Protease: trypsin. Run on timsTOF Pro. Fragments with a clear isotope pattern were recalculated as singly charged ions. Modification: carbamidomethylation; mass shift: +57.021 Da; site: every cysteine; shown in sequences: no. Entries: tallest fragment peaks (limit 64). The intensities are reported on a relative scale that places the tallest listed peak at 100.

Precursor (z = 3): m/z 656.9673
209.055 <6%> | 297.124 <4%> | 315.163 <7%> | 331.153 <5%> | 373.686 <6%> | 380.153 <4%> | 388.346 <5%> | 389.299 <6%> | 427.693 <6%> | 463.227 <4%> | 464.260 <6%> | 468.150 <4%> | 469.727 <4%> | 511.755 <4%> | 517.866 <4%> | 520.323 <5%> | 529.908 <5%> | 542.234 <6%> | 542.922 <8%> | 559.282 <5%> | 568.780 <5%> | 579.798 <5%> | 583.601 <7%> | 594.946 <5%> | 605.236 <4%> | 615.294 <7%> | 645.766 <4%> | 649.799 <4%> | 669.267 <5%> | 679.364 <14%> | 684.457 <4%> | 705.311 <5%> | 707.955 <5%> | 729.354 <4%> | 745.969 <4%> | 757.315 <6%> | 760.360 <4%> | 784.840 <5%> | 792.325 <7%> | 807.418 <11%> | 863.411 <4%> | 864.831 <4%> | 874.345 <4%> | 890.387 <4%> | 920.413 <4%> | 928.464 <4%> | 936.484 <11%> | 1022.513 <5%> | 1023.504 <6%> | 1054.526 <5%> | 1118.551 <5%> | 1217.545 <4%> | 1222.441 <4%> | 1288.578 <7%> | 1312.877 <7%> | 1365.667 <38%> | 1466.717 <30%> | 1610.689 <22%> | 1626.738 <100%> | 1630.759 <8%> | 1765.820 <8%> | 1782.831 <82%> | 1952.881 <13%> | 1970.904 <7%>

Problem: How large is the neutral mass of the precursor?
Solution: Evaluating 3 × (m/z − 1.00728) gives 1967.880 Da.

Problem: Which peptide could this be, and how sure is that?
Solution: GEGVCTTQNSQQCMLKK
Probability correct: 99%

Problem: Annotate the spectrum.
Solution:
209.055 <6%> [?] | 297.124 <4%> [?] | 315.163 <7%> [?] | 331.153 <5%> [?] | 373.686 <6%> [?] | 380.153 <4%> [?] | 388.346 <5%> [?] | 389.299 <6%> [?] | 427.693 <6%> [?] | 463.227 <4%> [?] | 464.260 <6%> [?] | 468.150 <4%> [?] | 469.727 <4%> [?] | 511.755 <4%> [y8^2] | 517.866 <4%> [?] | 520.323 <5%> [?] | 529.908 <5%> [?] | 542.234 <6%> [?] | 542.922 <8%> [?] | 559.282 <5%> [?] | 568.780 <5%> [y9^2] | 579.798 <5%> [?] | 583.601 <7%> [?] | 594.946 <5%> [y15^3] | 605.236 <4%> [?] | 615.294 <7%> [?] | 645.766 <4%> [?] | 649.799 <4%> [?] | 669.267 <5%> [?] | 679.364 <14%> [y5] | 684.457 <4%> [?] | 705.311 <5%> [?] | 707.955 <5%> [?] | 729.354 <4%> [?] | 745.969 <4%> [?] | 757.315 <6%> [?] | 760.360 <4%> [?] | 784.840 <5%> [?] | 792.325 <7%> [?] | 807.418 <11%> [y6] | 863.411 <4%> [y14^2] | 864.831 <4%> [?] | 874.345 <4%> [?] | 890.387 <4%> [?] | 920.413 <4%> [?] | 928.464 <4%> [?] | 936.484 <11%> [?] | 1022.513 <5%> [y8] | 1023.504 <6%> [?] | 1054.526 <5%> [?] | 1118.551 <5%> [y9-18] | 1217.545 <4%> [?] | 1222.441 <4%> [?] | 1288.578 <7%> [?] | 1312.877 <7%> [?] | 1365.667 <38%> [y11] | 1466.717 <30%> [y12] | 1610.689 <22%> [?] | 1626.738 <100%> [y13] | 1630.759 <8%> [?] | 1765.820 <8%> [y15-17] | 1782.831 <82%> [y15] | 1952.881 <13%> [?] | 1970.904 <7%> [?]